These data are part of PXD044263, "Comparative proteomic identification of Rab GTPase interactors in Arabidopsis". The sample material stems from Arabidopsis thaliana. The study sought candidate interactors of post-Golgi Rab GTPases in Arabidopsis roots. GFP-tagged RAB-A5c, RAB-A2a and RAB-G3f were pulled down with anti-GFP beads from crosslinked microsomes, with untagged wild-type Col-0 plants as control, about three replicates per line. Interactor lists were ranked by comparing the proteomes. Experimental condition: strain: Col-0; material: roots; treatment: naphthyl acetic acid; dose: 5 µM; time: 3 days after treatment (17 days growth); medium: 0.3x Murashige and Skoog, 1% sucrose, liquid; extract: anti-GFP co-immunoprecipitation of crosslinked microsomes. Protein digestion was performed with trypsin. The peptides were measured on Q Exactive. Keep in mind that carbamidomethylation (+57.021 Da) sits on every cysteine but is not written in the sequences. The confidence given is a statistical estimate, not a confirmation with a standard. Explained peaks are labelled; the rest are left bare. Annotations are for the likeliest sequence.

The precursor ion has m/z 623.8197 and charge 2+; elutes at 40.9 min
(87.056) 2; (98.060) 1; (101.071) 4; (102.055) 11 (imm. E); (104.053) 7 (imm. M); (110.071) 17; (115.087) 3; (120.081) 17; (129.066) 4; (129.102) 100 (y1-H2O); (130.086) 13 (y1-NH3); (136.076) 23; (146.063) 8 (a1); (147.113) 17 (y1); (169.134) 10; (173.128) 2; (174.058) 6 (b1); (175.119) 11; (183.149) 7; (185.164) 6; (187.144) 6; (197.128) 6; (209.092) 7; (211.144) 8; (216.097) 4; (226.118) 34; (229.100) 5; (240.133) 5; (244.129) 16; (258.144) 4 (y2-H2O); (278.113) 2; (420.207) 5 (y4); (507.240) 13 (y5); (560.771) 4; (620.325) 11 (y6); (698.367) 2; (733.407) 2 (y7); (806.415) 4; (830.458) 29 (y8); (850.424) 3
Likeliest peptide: (ac)-MDKPLLSGSEK
Chance of being right: 99%
Theoretical neutral mass: 1245.6275 Da | Matched intensity: 52% | Backbone bonds with an ion: 7 of 10 | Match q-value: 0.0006 | Precursor neutral mass: 1245.625 Da